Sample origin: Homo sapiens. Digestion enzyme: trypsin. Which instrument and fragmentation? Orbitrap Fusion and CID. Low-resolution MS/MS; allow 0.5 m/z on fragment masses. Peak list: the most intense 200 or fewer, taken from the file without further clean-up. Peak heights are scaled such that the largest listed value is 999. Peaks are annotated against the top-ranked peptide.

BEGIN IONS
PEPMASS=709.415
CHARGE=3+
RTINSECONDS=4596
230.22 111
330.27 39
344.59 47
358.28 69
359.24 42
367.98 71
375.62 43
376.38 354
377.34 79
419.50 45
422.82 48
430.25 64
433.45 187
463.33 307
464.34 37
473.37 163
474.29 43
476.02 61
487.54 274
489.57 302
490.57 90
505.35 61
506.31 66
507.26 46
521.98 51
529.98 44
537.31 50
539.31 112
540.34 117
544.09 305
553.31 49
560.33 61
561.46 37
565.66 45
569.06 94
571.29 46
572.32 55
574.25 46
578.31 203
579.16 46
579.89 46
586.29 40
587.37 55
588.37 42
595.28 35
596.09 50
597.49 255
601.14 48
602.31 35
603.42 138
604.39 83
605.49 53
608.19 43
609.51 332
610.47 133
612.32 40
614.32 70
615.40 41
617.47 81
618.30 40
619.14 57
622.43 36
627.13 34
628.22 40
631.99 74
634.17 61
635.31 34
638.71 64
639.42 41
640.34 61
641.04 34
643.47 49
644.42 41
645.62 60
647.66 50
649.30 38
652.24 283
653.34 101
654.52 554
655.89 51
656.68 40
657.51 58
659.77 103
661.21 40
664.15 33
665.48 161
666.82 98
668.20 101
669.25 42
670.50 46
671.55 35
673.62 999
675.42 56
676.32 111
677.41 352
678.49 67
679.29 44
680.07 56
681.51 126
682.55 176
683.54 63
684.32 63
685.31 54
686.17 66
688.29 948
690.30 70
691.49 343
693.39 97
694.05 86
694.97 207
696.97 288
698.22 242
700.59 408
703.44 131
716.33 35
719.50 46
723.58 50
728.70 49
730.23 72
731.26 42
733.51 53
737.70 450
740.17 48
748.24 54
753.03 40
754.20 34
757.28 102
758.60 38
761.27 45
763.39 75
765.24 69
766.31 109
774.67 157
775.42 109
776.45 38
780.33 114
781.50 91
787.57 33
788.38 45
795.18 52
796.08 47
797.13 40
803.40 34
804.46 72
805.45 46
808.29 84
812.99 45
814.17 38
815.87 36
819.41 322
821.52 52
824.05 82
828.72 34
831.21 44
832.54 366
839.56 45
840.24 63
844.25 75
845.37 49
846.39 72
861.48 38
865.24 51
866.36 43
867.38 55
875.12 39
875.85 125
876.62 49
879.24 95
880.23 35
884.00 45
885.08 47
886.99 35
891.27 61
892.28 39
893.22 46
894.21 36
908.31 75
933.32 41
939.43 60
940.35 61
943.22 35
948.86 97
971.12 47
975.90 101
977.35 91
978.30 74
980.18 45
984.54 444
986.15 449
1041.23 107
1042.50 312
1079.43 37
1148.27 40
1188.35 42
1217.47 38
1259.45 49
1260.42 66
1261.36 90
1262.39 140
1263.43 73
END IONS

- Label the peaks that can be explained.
  y1 +K[+229.1629] at 376.38; y2 +S at 463.33; y3 +D at 578.31; y5 +LQ at 819.41; y11++ at 696.97; b1 +[+229.1629]-K[+229.1629] at 587.37; b3++ +FM at 433.45; b5++ +IT at 540.34; b6++ +G at 569.06; b7++ +G at 597.49; b8++ +N at 654.52; b11++ +LQD at 832.54; b12++ +S at 875.85; p-H2O+++ at 703.44; y1 13C at 377.34; y2 13C at 464.34; y3 13C at 579.16

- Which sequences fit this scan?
  [+229.1629]-K[+229.1629]FMITGGNLQDSK[+229.1629]
Estimated confidence: 99%

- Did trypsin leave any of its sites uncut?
  Uncut after K1; total 1.

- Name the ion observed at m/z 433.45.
  For m/z 433.45, the assignment is b3++: the first 3 residues (KFM), charge 2+.

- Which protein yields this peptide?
  Deoxyribonuclease TATDN1 (TATDN1, Q6P1N9), residues 46 to 58.